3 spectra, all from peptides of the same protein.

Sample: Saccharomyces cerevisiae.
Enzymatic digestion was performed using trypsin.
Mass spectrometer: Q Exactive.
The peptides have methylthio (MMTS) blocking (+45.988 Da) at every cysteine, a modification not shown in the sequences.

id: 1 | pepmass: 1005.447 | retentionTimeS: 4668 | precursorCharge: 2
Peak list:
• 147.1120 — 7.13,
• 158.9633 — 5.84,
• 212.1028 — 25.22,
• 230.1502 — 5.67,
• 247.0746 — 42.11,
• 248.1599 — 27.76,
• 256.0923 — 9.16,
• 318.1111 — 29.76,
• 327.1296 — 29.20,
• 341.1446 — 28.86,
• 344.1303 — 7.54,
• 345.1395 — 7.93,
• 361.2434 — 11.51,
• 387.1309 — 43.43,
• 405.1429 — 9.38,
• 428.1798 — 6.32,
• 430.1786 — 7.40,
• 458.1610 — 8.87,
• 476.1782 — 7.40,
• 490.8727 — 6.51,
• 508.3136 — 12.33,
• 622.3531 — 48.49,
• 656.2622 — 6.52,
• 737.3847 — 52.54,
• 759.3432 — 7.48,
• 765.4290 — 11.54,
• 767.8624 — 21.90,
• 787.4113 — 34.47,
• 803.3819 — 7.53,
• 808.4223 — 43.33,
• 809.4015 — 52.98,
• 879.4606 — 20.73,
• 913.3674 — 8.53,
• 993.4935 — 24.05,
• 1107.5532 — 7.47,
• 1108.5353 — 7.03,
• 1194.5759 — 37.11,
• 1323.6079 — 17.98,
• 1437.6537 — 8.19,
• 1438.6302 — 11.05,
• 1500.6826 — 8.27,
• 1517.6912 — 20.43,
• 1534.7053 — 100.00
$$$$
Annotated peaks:
- y1 +K, 147.11
- y2 +T, 248.16
- y3 +L, 361.24
- y4 +F, 508.31
- y5 +N, 622.35
- y6 +N[+0.9840], 737.38
- y7 +A, 808.42
- y8 +A, 879.46
- y9 +N, 993.49
- y10 +N, 1107.55
- y11 +S, 1194.58
- y12 +E, 1323.61
- y13 +N, 1437.65
- y14 +P, 1534.71
- y14++, 767.86
- y15++ +A, 803.38
- b2 +MD, 247.07
- b3 +A, 318.11
- b4 +S, 405.14
- b5 +A, 476.18
- y2-H2O, 230.15
- y14-NH3, 1517.69
- y14-NH3++, 759.34
- b4-H2O, 387.13
- internal PN, 212.10
- internal PNE, 341.14
- internal DASA, 345.14
- internal PNES, 428.18
- internal PNESNN, 656.26
Best candidate: MDASAPNESNNAAN[+0.9840]NFLTK
Confidence: 90%
Could also be: MDASAPNESNNAANN[+0.9840]FLTK (5%)
Positional isomers that this scan does not fully resolve.

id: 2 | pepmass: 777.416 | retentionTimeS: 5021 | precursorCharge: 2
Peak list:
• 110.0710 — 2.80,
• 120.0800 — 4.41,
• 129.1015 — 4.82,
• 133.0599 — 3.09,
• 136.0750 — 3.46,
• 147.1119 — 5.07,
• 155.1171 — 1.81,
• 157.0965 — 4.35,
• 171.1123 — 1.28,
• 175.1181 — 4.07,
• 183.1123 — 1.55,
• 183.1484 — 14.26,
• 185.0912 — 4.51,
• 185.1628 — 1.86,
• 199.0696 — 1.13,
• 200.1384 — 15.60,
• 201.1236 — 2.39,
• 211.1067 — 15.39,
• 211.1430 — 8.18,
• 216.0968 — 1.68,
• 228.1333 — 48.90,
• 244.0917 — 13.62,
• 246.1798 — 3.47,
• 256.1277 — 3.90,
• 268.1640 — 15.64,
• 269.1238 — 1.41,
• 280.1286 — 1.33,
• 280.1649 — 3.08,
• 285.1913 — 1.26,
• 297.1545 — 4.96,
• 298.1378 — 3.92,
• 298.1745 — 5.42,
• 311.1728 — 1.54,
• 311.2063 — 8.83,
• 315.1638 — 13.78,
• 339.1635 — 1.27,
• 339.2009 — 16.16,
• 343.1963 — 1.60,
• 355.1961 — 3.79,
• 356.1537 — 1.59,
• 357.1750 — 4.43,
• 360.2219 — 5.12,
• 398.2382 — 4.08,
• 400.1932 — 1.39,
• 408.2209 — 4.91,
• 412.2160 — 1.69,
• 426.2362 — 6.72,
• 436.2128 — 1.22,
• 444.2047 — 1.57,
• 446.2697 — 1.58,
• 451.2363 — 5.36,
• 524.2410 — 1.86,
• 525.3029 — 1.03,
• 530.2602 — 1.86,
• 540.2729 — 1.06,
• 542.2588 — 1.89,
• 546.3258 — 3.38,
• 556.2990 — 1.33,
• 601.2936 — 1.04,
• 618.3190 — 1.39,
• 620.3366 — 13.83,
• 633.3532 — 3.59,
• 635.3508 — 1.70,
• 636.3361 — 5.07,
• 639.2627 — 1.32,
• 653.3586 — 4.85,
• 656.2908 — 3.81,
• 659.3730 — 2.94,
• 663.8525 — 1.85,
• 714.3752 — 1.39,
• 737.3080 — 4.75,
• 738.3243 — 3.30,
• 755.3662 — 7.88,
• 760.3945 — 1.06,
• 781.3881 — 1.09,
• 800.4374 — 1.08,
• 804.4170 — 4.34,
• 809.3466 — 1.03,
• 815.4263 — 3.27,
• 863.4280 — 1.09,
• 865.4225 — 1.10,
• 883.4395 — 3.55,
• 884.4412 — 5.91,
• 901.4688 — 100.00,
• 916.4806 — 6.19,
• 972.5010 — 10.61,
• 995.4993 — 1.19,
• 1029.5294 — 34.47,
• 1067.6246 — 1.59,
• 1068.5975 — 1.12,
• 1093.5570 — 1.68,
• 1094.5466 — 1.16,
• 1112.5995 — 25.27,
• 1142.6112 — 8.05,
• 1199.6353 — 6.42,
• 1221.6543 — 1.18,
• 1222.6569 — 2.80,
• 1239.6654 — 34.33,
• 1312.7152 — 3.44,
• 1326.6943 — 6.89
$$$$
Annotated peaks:
- y1 +K, 147.11
- y2 +V, 246.18
- y3 +N, 360.22
- y5 +SV, 546.33
- y6 +S, 633.35
- y8 +GN, 804.42
- y9 +P, 901.47
- y9++, 451.24
- y10 +A, 972.50
- y11 +G, 1029.53
- y12 +L, 1142.61
- y13 +P, 1239.67
- y13++, 620.34
- y14 +S, 1326.69
- y14++, 663.85
- b2 +NL, 228.13
- b3 +S, 315.16
- b4 +P, 412.22
- b5 +L, 525.30
- b7 +GA, 653.36
- y1-H2O, 129.10
- y3-NH3, 343.20
- y9-NH3, 884.44
- y13-H2O, 1221.65
- b2-NH3, 211.11
- b3-H2O, 297.15
- b3-NH3, 298.14
- b7-H2O, 635.35
- b7-NH3, 636.34
- a2, 200.14
- internal SP-CO, 157.10
- internal LG, 171.11
- internal LS-H2O, 183.11
- internal PL-CO, 183.15
- internal SP, 185.09
- internal LS, 201.12
- internal PL, 211.14
- internal PLG, 268.16
- internal PGN, 269.12
- internal LSP-H2O, 280.16
- internal LSP, 298.17
- internal PLGA, 339.20
- internal SPLG, 355.20
- internal PGNS, 356.15
Best candidate: NLSPLGAPGNSSVNVK
Confidence: 99%

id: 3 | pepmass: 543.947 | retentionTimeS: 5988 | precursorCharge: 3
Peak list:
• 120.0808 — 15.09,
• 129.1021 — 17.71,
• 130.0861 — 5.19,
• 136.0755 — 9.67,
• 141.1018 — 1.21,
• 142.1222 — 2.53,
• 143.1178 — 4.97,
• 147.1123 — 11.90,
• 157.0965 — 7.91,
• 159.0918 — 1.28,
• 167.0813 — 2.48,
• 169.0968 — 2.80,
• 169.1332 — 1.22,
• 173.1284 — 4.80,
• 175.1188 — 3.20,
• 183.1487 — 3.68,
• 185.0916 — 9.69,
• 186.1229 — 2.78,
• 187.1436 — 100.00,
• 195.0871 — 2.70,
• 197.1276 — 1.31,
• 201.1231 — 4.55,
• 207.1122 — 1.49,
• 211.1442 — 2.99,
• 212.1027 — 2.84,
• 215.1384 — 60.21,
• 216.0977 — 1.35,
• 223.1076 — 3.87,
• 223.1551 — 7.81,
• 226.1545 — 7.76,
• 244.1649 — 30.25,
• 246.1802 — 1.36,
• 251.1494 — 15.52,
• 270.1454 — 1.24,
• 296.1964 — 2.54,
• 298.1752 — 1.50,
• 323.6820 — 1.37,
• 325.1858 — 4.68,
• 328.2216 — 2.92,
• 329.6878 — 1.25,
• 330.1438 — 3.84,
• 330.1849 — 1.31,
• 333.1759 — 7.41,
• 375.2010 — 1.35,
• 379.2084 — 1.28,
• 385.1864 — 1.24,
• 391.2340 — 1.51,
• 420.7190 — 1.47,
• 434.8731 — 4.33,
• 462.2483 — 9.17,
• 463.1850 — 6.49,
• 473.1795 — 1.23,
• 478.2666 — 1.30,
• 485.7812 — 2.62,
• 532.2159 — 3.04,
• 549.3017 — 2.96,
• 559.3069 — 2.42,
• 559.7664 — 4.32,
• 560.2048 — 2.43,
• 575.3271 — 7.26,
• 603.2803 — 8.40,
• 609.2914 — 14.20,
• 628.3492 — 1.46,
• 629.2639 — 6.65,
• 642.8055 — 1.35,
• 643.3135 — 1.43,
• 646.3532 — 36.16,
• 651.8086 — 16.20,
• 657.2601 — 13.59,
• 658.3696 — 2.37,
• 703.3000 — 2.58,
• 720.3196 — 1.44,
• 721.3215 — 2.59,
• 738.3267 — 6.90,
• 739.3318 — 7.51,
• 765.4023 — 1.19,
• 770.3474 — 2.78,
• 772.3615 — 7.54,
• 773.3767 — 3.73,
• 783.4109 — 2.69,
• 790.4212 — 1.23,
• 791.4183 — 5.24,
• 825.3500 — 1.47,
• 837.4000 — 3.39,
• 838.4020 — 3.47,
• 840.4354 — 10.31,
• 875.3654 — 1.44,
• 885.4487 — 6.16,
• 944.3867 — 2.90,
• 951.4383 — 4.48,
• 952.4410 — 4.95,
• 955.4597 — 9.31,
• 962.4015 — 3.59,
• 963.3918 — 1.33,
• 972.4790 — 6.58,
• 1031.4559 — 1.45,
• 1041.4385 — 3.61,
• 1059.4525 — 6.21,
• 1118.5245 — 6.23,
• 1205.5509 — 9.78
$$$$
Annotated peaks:
- y1 +K, 147.11
- y2 +P, 244.16
- y3 +F, 391.23
- y4 +S, 478.27
- y5 +A, 549.30
- y6 +P, 646.35
- y6++, 323.68
- y7 +H, 783.41
- y8 +G, 840.44
- y8++, 420.72
- y9 +D, 955.46
- y10 +Y, 1118.52
- y10++, 559.77
- y11 +S, 1205.55
- y11++, 603.28
- y12++ +P, 651.81
- y12+++, 434.87
- b2 +TL, 215.14
- b3 +L, 328.22
- y1-H2O, 129.10
- y1-NH3, 130.09
- y2-H2O, 226.15
- y6-H2O, 628.35
- y7-H2O, 765.40
- y12-H2O++, 642.81
- b2-H2O, 197.13
- a2, 187.14
- internal PA-CO, 141.10
- internal PS-CO, 157.10
- internal PS-H2O, 167.08
- internal PA, 169.10
- internal LP-CO, 183.15
- internal PS, 185.09
- internal GH, 195.09
- internal LP, 211.14
- internal LPS, 298.18
- internal YDGH, 473.18
- internal PSYDGH, 657.26
- immonium F, 120.08
- immonium Y, 136.08
Best candidate: TLLPSYDGHPASFPK
Confidence: 99%

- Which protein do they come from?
  Arrestin-related trafficking adapter 3 (ALY2, P47029).

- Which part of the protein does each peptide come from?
  MDASAPNESNNAANNFLTK (126-144), NLSPLGAPGNSSVNVK (174-189), TLLPSYDGHPASFPK (534-548).

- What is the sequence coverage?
  5% coverage, from 50 of 1046 residues.